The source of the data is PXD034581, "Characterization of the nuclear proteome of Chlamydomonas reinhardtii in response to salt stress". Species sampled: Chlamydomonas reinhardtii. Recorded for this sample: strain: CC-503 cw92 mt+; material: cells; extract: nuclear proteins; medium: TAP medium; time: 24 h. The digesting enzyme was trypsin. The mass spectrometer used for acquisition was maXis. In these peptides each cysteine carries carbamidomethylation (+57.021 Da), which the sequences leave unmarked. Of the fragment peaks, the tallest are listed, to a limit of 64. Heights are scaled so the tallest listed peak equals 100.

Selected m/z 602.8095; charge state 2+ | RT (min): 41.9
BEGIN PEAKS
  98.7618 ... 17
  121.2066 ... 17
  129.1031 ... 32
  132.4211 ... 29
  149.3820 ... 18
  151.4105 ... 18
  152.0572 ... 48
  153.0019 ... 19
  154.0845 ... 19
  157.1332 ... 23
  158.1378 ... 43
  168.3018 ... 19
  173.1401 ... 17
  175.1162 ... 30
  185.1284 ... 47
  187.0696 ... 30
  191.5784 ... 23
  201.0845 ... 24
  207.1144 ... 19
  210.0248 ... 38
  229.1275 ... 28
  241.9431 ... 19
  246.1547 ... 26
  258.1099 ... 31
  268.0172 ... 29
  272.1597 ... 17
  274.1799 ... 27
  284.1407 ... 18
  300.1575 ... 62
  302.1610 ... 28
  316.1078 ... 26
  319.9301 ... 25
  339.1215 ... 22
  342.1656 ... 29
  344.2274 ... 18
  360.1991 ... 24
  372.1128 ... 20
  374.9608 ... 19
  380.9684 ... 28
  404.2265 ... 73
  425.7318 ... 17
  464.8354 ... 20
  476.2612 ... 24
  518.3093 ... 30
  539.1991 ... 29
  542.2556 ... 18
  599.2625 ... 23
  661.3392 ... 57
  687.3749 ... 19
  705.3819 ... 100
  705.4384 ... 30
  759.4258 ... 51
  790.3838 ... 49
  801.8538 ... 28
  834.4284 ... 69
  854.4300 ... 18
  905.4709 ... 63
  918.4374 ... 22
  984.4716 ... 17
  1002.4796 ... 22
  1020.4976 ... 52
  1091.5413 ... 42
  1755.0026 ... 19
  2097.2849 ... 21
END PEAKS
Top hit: LADAETSLASAR (99%)
Calculated monoisotopic mass: 1203.6095 Da
Precursor error: -4.2 ppm
Share of listed intensity explained: 37%
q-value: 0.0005
Protein's organism: Chlamydomonas reinhardtii
Stretches of unproven order: T6-L8, A9-S10
Peak annotations:
- 705.38: y7
- 404.23: y4
- 834.43: y8
- 905.47: y9
- 300.16: b3
- 1020.50: y10
- 185.13: b2
- 1091.54: y11
- 258.11: internal-ADA
- 175.12: y1
- 229.13: y2-NH3
- 246.15: y2
- 157.13: a2
- 1002.48: y10-H2O
- 687.37: y7-H2O
- 854.43: b9-H2O
- 272.16: a3